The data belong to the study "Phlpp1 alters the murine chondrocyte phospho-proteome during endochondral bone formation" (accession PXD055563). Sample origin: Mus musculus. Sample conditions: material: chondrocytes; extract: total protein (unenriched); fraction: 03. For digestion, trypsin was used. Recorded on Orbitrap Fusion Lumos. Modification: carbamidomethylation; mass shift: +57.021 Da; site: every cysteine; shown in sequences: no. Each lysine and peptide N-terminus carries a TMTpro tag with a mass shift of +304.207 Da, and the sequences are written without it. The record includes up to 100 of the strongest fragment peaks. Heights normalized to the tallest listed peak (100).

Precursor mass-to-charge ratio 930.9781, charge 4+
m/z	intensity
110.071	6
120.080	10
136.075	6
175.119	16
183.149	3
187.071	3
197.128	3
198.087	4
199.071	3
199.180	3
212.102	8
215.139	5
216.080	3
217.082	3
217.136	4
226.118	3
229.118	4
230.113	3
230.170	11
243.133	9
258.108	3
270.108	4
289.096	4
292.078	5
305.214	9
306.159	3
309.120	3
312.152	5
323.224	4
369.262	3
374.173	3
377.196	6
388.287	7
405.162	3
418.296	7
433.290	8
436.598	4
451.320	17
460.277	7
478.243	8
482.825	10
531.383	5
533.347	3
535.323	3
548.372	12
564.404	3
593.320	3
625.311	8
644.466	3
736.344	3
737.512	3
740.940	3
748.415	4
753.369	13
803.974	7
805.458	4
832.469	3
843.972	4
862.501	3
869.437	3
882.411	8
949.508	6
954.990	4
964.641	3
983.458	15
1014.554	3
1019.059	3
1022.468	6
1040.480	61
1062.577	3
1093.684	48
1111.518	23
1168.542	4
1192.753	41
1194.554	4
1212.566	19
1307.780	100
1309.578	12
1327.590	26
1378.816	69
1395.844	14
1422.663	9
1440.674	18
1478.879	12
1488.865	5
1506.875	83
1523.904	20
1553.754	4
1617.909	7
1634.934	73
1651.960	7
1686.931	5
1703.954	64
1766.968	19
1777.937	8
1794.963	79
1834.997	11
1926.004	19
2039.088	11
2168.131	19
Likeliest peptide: KQVEVDAQQCMLEILDTAGTEQFTAMR (99%)
Elemental formula: C146[13C]14H264N38[15N]4O52S3 | Monoisotopic mass: 3719.8818 Da | Precursor error: +0.4 ppm | Explained intensity: 76% | Bond coverage: 26 of 26 | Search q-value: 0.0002 | From protein: Ras-related protein Rap-1b (Rap1b, Q99JI6) | Position in protein: 42-68 | Taxon: Mus musculus | Residues whose order the peaks leave open: none
Annotation:
  175.119 y1
  306.159 y2
  377.196 y3
  478.243 y4
  625.311 y5
  753.369 y6
  882.411 y7
  983.458 y8
  1040.480 y9
  1111.518 y10
  1212.566 y11
  1327.590 y12
  1440.674 y13
  1553.754 y14
  737.512 b1
  369.262 b1 2+
  433.290 b2 2+
  964.641 b3
  482.825 b3 2+
  1093.684 b4
  1192.753 b5
  1307.780 b6
  1378.816 b7
  1506.875 b8
  1634.934 b9
  1794.963 b10
  1926.004 b11
  2039.088 b12
  2168.131 b13
  736.344 y6-NH3
  1022.468 y9-H2O
  1194.554 y11-H2O
  1309.578 y12-H2O
  1422.663 y13-H2O
  1488.865 b8-H2O
  1617.909 b9-NH3
  1777.937 b10-NH3
  954.990 b11-NH3 2+
  1478.879 a8
  1766.968 a10
  187.071 internal-DA
  199.071 internal-DT-H2O
  212.102 internal-TAG-H2O
  215.139 internal-LE-CO
  217.082 internal-DT
  229.118 internal-VE
  230.113 internal-TAG
  243.133 internal-LE
  258.108 internal-EQ
  289.096 internal-QC
  292.078 internal-CM
  374.173 internal-MLE
  405.162 internal-CML
  120.080 F immonium
  305.214 whole tag